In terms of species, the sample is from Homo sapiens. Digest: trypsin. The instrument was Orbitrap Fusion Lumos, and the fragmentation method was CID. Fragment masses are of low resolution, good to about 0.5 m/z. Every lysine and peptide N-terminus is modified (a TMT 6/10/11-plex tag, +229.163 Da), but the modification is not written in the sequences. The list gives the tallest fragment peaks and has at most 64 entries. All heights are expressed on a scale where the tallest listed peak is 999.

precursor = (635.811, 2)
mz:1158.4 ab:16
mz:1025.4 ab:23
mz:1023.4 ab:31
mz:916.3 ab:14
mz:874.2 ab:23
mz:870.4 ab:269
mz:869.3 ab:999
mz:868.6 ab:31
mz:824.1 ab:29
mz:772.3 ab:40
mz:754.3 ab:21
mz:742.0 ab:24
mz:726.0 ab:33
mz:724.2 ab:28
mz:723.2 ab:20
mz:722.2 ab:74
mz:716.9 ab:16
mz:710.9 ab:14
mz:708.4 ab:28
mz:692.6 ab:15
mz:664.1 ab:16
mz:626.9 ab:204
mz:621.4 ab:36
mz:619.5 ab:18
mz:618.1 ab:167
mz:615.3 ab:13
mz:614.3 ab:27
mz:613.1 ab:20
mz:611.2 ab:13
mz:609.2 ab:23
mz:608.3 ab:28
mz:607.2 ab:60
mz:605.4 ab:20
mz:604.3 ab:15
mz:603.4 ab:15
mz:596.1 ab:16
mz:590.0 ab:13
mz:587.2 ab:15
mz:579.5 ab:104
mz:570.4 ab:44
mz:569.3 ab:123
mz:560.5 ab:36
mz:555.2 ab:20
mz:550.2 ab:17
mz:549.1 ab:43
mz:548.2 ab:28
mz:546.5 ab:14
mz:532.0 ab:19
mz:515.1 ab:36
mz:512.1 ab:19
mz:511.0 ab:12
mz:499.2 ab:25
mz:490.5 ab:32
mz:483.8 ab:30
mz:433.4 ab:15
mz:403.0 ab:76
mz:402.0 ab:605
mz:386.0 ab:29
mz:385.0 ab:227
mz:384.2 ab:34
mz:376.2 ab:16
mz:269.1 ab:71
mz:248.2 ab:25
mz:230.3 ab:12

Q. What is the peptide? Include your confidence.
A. TLYDFPGND [0.98]

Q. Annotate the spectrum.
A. 385.0: y4-NH3; 386.0: y4-NH3 13C; 402.0: y4; 403.0: y4 13C; 549.1: y5; 550.2: y5 13C; 579.5: a3; 607.2: b3; 608.3: b3 13C; 626.9: p-H2O^2; 722.2: b4; 723.2: b4 13C; 869.3: b5; 870.4: b5 13C; 1023.4: b7

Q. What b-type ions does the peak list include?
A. b3, b4, b5 and b7.